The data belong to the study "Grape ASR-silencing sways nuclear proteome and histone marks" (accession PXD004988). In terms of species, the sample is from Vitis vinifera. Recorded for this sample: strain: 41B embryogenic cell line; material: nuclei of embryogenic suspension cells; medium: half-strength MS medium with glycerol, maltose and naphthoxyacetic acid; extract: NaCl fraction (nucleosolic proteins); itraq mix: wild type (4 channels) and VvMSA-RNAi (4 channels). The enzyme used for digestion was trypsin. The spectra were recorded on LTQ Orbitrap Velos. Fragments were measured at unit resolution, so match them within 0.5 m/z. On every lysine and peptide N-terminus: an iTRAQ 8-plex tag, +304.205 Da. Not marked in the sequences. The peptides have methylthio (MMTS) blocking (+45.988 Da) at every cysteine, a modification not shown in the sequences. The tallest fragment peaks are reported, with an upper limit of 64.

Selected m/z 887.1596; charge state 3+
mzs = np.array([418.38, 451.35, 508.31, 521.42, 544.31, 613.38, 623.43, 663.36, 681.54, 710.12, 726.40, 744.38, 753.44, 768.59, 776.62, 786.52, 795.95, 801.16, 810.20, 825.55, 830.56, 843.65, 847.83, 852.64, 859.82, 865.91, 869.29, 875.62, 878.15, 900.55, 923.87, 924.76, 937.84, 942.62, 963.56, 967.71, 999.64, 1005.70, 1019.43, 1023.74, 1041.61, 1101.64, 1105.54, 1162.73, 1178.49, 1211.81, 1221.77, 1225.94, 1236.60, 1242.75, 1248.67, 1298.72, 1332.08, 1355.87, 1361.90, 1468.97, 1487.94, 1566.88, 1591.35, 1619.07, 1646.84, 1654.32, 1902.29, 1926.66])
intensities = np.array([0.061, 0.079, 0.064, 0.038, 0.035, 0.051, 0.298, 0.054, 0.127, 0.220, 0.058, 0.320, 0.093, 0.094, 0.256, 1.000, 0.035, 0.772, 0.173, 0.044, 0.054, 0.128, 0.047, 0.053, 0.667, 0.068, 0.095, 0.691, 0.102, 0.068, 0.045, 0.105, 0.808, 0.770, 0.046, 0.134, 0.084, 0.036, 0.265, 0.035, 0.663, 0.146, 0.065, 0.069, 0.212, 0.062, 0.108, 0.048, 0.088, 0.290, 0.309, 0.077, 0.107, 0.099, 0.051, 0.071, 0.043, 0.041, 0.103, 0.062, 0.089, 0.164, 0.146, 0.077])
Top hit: NMIIVPEM[+15.9949]IGSIVGVYN[+0.9840]GK
Posterior probability: 0.98
PTMs: oxidation on M8 and deamidation on N17; Calculated monoisotopic mass: 2658.4586 Da; Matched intensity: 71%; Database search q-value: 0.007; Observed mass: 2658.457 Da; Stretches of unproven order: N1-I3, P6-E7, G14-V15
Annotated peaks:
- 451.35: y1
- 508.31: y2
- 623.43: y3
- 786.52: y4
- 942.62: y6
- 1041.61: y7
- 521.42: y7 2+
- 1298.72: y10
- 663.36: b3
- 776.62: b4
- 875.62: b5
- 1101.64: b7
- 1248.67: b8
- 1361.90: b9
- 681.54: b9 2+
- 710.12: b10 2+
- 753.44: b11 2+
- 1619.07: b12
- 810.20: b12 2+
- 859.82: b13 2+
- 937.84: b15 2+
- 1019.43: b16 2+
- 1023.74: y7-H2O
- 1487.94: b11-H2O
- 744.38: b11-H2O 2+
- 801.16: b12-H2O 2+